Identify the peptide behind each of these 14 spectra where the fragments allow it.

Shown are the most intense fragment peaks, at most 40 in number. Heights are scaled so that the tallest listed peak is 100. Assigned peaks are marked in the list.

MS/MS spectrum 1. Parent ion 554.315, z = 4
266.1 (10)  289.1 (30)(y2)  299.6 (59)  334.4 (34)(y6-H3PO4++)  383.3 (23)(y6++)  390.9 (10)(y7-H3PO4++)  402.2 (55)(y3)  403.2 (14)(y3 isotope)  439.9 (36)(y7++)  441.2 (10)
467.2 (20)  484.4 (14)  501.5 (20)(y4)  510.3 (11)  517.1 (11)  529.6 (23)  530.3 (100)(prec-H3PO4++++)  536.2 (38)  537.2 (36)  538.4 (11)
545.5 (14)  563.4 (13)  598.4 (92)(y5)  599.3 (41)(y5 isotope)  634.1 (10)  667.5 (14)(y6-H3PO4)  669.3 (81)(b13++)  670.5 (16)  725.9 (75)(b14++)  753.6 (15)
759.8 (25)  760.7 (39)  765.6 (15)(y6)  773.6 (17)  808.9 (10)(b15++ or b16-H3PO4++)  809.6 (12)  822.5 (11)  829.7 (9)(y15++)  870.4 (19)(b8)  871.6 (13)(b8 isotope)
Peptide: RTPTTLSIKPLGAIS(+79.97)PVLNR, 0.99
Monoisotopic mass: 2213.2297 Da
Matched intensity: 63%
Source protein: PDZ domain-containing protein 8 (Pdzd8, B9EJ80)

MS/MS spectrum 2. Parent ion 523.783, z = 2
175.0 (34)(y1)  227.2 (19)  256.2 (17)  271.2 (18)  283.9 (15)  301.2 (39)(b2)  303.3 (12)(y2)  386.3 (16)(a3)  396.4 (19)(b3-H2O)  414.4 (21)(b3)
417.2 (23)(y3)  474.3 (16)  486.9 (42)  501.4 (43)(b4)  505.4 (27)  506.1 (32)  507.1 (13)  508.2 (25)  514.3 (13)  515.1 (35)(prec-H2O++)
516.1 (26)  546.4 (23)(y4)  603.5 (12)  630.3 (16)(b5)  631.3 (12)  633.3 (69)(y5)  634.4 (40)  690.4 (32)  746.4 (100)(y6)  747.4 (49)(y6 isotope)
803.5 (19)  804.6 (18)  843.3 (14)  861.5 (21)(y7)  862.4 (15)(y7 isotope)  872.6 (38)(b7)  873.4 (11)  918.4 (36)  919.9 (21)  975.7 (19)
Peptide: (+57.02)-KDISENKR, 0.75

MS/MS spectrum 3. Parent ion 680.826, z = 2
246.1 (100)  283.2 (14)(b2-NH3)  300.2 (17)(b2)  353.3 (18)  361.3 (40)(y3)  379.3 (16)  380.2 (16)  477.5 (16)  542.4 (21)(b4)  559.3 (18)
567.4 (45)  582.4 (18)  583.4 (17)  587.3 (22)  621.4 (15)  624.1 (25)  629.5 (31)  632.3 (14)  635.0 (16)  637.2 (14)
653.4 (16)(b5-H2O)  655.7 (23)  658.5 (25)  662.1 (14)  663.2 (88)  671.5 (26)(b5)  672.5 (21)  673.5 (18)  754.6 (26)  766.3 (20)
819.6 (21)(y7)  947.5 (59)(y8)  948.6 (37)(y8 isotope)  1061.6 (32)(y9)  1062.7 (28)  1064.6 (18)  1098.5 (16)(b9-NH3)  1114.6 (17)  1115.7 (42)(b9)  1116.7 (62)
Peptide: (+57.02)-NKNQEESIDAR, 0.65

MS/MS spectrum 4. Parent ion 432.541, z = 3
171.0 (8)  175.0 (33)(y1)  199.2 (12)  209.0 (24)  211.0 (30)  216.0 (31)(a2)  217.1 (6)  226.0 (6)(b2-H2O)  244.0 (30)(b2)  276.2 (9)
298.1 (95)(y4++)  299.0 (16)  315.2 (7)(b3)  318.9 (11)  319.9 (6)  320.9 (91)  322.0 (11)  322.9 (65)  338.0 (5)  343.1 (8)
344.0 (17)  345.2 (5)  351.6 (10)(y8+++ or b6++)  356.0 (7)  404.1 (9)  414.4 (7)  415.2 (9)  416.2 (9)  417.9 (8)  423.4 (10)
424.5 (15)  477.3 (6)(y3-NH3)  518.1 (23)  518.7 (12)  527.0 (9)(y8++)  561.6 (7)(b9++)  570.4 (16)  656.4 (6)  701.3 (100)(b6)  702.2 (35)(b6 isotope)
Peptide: (+57.02)-GEADRDTYRR, 0.55

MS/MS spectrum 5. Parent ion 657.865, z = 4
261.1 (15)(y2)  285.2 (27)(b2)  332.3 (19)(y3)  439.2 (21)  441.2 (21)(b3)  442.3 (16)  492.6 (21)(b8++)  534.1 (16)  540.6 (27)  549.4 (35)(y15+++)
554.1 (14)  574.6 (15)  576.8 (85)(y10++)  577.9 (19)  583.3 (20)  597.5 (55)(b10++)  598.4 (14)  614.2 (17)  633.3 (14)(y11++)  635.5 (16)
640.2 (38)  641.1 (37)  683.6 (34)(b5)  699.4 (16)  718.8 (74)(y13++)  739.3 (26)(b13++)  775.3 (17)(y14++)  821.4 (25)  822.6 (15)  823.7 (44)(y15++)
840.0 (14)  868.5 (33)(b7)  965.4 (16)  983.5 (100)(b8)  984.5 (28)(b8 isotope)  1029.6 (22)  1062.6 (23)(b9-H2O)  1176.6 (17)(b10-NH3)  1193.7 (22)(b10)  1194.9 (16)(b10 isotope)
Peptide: (+57.02)-NLRLEGQDPLLGLPPRVEIEANK, 0.70

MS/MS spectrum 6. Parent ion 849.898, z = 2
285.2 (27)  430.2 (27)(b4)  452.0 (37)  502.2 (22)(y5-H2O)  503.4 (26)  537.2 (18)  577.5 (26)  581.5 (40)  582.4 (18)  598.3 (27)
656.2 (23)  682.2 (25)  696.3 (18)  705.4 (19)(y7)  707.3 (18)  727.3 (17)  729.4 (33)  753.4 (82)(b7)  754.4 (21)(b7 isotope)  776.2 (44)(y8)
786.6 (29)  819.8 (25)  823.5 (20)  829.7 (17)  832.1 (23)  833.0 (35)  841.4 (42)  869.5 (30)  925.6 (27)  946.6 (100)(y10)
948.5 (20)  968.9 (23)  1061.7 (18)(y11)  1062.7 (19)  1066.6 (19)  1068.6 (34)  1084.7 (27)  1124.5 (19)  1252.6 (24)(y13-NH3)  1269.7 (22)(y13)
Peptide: SVDQGEDVAAGKQSSAK with a sodium ion in place of a proton (+21.982 Da) (unlocalised), 0.40

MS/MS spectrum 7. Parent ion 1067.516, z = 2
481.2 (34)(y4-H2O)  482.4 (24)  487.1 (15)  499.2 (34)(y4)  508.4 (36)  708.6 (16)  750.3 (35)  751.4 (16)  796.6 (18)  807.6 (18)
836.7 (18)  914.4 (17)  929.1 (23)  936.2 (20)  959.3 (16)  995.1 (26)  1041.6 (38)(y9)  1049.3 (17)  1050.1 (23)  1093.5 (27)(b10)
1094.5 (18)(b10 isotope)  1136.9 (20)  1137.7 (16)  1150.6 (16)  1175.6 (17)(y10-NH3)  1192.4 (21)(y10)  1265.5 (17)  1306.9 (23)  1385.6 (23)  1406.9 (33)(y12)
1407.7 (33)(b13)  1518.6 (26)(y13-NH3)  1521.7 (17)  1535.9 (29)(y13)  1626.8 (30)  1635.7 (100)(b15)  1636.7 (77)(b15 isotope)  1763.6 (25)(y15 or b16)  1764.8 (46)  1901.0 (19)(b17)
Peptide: AGIEDIETLENLSLDQHSK, carrying a sodium ion in place of a proton (+21.982 Da) at an undetermined site, 0.40

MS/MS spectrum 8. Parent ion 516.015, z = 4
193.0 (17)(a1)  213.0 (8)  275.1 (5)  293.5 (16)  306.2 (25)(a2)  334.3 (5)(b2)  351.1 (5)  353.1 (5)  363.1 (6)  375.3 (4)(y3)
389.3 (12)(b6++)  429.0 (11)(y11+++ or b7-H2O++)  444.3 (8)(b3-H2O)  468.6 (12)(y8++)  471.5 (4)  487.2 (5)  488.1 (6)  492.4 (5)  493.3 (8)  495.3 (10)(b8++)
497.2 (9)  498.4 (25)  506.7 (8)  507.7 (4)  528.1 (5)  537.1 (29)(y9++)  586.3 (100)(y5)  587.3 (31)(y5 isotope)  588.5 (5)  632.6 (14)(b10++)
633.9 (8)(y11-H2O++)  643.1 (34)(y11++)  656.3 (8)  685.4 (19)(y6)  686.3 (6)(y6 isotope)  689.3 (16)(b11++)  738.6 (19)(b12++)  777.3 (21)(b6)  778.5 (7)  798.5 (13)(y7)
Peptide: (+57.02)-YLKEGEPDHHIVPNVEK, 0.70

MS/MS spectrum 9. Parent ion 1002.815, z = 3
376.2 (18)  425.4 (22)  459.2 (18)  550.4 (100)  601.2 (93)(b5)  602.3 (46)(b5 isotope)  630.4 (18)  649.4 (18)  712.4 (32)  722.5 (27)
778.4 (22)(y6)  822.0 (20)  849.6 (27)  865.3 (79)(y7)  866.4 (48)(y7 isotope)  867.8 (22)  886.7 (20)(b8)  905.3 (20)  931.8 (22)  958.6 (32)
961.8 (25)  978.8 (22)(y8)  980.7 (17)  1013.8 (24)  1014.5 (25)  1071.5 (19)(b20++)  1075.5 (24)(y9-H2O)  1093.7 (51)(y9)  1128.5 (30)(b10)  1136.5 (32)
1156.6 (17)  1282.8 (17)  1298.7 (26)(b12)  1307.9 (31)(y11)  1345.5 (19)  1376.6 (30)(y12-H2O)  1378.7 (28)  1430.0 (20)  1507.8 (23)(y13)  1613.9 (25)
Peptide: (+57.02)-TQSNLPTSLEGLSNLSDVDLSC(+57.02)NDLTR, 0.35

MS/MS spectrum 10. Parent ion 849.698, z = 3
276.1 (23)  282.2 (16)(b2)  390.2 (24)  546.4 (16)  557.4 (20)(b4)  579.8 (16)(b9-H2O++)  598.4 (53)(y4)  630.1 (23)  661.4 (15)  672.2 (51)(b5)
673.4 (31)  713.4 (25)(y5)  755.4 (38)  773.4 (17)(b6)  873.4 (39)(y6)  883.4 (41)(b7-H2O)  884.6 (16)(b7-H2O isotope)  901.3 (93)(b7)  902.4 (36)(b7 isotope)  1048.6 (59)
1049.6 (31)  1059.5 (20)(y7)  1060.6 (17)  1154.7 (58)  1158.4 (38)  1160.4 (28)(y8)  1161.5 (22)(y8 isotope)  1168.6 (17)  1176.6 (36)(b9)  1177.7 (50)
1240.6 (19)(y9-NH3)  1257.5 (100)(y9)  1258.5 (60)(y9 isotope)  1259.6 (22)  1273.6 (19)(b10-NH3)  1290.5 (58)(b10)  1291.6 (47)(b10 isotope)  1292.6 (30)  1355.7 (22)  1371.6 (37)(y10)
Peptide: (+57.02)-HSFQDTQFQNPTWC(+57.02)DYC(+57.02)KK, 0.70

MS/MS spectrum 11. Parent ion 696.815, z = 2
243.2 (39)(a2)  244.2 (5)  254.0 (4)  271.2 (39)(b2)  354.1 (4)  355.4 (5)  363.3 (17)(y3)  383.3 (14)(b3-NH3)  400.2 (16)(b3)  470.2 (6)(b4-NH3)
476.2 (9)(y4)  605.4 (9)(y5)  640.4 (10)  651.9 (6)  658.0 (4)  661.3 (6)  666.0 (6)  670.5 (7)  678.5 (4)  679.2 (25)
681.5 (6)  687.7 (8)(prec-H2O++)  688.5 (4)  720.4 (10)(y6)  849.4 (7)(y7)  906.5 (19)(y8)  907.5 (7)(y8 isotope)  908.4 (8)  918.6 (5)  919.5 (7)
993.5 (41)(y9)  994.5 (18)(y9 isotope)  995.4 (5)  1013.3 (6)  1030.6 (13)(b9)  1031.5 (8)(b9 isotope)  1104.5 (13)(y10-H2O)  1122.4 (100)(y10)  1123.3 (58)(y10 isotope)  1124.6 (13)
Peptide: (+57.02)-NVESGEDELTSR, 0.40

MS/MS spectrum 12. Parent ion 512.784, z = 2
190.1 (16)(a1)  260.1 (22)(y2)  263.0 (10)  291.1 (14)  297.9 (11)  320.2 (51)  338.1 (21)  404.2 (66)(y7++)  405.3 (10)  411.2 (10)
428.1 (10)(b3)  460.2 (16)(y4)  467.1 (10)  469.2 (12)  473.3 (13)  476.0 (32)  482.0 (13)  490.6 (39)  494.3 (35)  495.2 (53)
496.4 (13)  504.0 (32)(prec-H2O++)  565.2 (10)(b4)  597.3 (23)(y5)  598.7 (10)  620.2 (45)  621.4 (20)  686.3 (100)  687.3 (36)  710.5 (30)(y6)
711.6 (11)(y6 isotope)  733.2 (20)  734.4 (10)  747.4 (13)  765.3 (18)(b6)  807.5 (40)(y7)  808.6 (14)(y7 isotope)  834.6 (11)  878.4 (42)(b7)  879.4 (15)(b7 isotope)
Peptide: (+57.02)-C(+57.02)PLHTVLK, 0.90
Monoisotopic mass: 1023.5535 Da
Matched intensity: 37%
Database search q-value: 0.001

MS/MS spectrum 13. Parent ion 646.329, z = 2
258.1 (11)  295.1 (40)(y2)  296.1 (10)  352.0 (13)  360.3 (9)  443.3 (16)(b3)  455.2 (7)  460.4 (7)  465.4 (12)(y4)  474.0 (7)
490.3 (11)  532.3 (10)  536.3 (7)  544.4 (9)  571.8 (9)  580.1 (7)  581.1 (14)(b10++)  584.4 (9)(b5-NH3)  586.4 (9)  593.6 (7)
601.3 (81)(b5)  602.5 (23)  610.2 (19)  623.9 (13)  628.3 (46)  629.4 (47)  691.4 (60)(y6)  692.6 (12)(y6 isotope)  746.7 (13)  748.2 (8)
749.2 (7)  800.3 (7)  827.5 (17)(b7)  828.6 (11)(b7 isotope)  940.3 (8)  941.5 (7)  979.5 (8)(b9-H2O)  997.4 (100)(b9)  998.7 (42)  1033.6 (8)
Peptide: (+57.02)-KQEGTPEGLYL, 0.70

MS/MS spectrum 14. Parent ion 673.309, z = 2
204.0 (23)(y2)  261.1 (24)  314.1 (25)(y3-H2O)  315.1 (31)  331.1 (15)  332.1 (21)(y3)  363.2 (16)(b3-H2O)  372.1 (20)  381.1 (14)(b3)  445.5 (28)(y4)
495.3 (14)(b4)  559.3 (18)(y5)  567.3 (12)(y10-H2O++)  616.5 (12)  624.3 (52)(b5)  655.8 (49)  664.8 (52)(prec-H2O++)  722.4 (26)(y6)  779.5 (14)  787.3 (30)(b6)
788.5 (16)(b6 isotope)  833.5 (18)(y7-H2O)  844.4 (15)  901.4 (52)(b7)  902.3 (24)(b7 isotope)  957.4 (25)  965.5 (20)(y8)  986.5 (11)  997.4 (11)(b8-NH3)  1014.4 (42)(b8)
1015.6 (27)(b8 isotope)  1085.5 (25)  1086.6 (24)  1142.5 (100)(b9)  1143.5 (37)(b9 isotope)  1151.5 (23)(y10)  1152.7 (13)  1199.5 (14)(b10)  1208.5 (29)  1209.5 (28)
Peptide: (+57.02)-HGENEYNLQGK, 0.75

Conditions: Derived from Mus musculus. The study identifies proteins that bind PDZD8 in mouse Neuro2A cells. FLAG-PDZD8 complexes were purified with anti-FLAG antibody from cells stably expressing FLAG-PDZD8 or a control vector, and peptides found in the control were subtracted from those in the FLAG-PDZD8 pull-down. Cleavage enzyme: trypsin. Source instrument: LTQ Orbitrap. MS2 resolution: low (0.5 m/z tolerance).